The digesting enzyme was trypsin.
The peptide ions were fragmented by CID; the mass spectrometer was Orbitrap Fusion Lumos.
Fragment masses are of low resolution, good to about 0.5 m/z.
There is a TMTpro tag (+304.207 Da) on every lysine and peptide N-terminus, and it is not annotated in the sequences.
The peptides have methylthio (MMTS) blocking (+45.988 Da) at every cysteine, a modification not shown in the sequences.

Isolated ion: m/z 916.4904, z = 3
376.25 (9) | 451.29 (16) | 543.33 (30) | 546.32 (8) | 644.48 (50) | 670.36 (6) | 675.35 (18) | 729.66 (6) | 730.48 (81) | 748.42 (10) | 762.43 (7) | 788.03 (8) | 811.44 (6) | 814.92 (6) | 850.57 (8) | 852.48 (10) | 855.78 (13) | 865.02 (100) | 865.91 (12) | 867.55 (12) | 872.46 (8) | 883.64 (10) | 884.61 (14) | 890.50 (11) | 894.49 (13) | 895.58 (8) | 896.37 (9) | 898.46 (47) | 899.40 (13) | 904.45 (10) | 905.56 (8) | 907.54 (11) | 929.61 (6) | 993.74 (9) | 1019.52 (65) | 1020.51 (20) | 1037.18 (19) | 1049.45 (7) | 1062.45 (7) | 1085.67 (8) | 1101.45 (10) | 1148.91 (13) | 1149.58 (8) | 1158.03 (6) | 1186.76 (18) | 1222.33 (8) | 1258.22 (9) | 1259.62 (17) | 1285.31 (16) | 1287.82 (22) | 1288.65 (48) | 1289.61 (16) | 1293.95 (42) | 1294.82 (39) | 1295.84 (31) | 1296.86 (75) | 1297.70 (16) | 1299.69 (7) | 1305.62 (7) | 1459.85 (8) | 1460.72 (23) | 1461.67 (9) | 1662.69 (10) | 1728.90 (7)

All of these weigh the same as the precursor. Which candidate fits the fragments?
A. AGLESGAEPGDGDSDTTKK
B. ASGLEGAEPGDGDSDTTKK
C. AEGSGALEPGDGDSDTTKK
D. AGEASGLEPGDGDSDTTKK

A, AGLESGAEPGDGDSDTTKK. The b and y ion matches total 27 for A, 22 for B, 20 for C and 21 for D.

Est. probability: 99%
Identified fragments:
* 376.25 = b1
* 451.29 = y1
* 543.33 = y4++
* 546.32 = b3
* 644.48 = y6++ or b11++
* 675.35 = b4
* 730.48 = y8++
* 762.43 = b5
* 788.03 = y9++
* 865.02 = y11++
* 872.46 = b7-H2O
* 883.64 = y2
* 890.50 = b7
* 929.61 = y12++
* 993.74 = y14++
* 1019.52 = b8
* 1020.51 = b8 iso1
* 1037.18 = y15++
* 1085.67 = y4
* 1101.45 = y16++
* 1148.91 = b18++ or y17-H2O++
* 1158.03 = y17++
* 1186.76 = y18++
* 1287.82 = y6
* 1288.65 = b11
* 1289.61 = b11 iso1
* 1459.85 = y8
* 1460.72 = b13
* 1461.67 = b13 iso1
* 1662.69 = b15
* 1728.90 = y11